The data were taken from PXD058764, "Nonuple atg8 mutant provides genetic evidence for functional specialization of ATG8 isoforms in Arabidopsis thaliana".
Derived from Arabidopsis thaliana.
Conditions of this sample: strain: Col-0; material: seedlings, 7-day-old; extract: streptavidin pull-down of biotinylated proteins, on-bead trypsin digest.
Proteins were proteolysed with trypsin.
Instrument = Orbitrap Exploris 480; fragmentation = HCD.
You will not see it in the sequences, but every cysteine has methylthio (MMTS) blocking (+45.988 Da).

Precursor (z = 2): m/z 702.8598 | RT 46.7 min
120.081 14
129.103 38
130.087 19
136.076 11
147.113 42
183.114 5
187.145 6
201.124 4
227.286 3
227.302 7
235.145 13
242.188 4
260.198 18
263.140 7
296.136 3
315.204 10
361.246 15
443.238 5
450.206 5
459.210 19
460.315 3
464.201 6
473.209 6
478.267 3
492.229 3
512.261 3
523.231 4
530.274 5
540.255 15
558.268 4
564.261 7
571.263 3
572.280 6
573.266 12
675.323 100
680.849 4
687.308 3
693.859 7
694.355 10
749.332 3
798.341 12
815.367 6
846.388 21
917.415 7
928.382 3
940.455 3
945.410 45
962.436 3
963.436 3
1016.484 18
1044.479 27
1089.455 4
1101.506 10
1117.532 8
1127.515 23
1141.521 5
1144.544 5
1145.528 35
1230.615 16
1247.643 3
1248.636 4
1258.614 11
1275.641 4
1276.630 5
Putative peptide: RTNAEN(-17.03)EFVTIK
Posterior probability: 0.55
Lower-ranked matches: none
Measured neutral mass: 1403.705 Da
Labelled peaks:
- 120.081: immonium F
- 129.103: y1-18
- 130.087: y1-17
- 147.113: y1
- 183.114: int. VT-18
- 201.124: int. VT
- 242.188: y2-18
- 260.198: y2
- 361.246: y3
- 443.238: b4
- 460.315: y4
- 464.201: b8-18^2+
- 473.209: b8^2+
- 564.261: b10-18^2+
- 572.280: b5
- 573.266: b10^2+
- 693.859: prec-18^2+
- 694.355: prec-17^2+
- 798.341: b7
- 917.415: a8
- 928.382: b8-17
- 945.410: b8
- 1016.484: a9
- 1044.479: b9
- 1117.532: a10
- 1127.515: b10-18
- 1145.528: b10
- 1230.615: y11-18
- 1258.614: b11